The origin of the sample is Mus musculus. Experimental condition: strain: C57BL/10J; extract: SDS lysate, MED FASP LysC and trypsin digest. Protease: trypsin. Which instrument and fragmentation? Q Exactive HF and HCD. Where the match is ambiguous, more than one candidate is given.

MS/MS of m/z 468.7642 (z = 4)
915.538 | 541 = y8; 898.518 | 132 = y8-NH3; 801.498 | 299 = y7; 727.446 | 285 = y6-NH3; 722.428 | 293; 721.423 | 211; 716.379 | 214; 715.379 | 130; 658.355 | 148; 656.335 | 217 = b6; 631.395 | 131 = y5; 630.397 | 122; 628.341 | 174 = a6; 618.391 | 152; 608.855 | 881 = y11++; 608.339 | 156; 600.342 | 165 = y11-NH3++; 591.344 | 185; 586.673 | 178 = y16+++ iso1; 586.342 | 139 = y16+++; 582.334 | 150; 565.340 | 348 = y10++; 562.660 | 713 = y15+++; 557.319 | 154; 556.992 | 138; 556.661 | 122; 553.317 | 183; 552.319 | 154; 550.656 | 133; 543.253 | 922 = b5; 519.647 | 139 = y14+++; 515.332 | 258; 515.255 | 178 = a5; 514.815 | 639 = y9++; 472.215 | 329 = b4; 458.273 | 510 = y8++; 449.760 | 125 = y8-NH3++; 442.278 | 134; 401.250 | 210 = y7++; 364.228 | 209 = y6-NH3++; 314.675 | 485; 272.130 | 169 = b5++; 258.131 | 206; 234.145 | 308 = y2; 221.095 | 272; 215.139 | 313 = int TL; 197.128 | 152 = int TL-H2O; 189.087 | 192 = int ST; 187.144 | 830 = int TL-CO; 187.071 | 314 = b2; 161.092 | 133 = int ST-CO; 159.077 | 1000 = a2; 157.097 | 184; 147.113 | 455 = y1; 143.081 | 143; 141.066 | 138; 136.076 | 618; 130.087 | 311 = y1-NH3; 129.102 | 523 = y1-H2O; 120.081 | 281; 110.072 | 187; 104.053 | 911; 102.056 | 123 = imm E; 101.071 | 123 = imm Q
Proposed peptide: DAERAISTLNGLRLQSK
Estimated probability: 99%
PTMs: none
Chemical formula: C78H138N26O27
Calculated monoisotopic mass: 1871.0225 Da
Error: +2.8 ppm
Matched intensity: 66%
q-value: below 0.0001
Protein match: ELAV-like protein 1 (Elavl1, P70372)
Species: Mus musculus
Neutral mass: 1871.028 Da